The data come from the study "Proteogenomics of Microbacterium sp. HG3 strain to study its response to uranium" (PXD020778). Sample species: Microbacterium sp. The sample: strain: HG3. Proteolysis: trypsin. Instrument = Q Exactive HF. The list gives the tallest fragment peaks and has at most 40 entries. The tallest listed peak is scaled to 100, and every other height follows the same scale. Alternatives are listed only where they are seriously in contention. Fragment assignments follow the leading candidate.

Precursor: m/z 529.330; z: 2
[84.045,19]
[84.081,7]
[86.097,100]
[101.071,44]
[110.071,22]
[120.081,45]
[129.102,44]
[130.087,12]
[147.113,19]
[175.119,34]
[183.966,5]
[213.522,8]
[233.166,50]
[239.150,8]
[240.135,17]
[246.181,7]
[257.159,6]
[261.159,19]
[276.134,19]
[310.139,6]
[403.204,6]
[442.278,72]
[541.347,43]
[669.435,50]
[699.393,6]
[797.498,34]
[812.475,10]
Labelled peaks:
175.12 y1
442.28 y4
541.35 y5
669.44 y6
797.50 y7
261.16 b2
257.16 y2-NH3
233.17 a2
276.13 int. FQ
84.05 imm. Q-NH3
84.08 imm. K-NH3
86.10 imm. L/I
101.07 imm. Q
120.08 imm. F
Best match: IFQKVPAVR, high
Share of listed intensity explained: 76%
Backbone bonds with an ion: 5 of 8
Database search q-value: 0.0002
Neutral mass: 1056.645 Da
Residues whose order the peaks leave open: I1-F2, P6-V8